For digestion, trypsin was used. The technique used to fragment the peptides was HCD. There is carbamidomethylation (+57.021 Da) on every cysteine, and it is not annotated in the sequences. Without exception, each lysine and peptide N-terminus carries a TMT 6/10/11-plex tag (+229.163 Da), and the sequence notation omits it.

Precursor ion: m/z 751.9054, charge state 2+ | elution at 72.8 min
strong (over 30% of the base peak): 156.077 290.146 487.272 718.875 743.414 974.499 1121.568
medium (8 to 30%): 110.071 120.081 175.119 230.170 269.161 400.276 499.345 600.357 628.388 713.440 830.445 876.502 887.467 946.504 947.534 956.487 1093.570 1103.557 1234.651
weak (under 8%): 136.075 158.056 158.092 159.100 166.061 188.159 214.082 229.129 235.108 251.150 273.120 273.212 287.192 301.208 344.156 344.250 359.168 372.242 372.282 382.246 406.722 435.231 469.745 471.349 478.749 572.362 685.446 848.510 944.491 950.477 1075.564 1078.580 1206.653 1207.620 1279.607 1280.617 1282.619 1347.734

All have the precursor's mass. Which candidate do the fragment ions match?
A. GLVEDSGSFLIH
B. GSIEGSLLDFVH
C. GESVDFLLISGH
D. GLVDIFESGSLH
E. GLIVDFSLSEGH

GLVEDSGSFLIH, choice A.

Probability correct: 0.99
Fragment ions:
110.071: immonium H
120.081: immonium F
156.077: y_1
230.170: whole tag
235.108: SF internal
251.150: y_2-H2O
269.161: y_2
287.192: b_1
372.282: a_2
382.246: y_3
400.276: b_2
471.349: a_3
499.345: b_3
628.388: b_4
743.414: b_5
830.445: b_6
887.467: b_7
946.504: a_8
956.487: b_8-H2O
974.499: b_8
1093.570: a_9
1121.568: b_9
1206.653: a_10
1234.651: b_10
1347.734: b_11